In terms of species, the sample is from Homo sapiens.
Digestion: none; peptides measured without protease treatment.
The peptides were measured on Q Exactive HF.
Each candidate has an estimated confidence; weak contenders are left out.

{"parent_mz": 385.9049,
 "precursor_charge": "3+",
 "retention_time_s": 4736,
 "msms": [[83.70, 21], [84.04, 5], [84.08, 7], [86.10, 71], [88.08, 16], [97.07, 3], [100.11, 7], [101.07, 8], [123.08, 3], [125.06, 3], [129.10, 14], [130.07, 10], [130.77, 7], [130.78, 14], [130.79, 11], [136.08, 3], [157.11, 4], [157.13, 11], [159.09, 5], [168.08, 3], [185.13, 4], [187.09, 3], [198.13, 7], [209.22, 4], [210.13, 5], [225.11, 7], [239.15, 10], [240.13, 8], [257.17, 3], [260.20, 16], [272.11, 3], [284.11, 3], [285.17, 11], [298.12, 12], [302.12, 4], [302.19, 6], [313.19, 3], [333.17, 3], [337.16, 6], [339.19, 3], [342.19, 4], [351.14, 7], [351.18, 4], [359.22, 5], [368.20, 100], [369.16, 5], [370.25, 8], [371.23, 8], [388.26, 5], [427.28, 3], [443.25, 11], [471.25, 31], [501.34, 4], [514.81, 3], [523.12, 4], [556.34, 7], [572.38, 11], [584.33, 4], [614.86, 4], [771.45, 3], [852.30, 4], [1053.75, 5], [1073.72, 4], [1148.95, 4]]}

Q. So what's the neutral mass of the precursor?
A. 1154.693 Da, where the mass equals 3 times (m/z − 1.00728).

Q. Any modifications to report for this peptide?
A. None.

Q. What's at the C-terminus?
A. Leucine or isoleucine, written L/I.

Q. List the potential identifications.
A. RQWLAIQKL (prob. 99%)

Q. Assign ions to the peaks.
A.
  86.10 L/I immonium
  471.25 b3
  260.20 y2
  285.17 b2
  572.38 y5
  443.25 a3
  101.07 Q immonium
  371.23 y3-NH3
  370.25 y3-H2O
  84.08 K-NH3 immonium
  556.34 a4
  84.04 Q-NH3 immonium
  159.09 W immonium
  388.26 y3
  501.34 y4
  584.33 b4
  313.19 internal AIQ
  257.17 a2

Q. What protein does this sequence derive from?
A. Protein AATF (AATF, Q9NY61), residues 489 to 497.

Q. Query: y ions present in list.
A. y2, y3, y4 and y5.

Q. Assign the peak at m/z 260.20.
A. m/z: 260.20 | Ion: y2 | Description: the last 2 residues (KL), charge 1+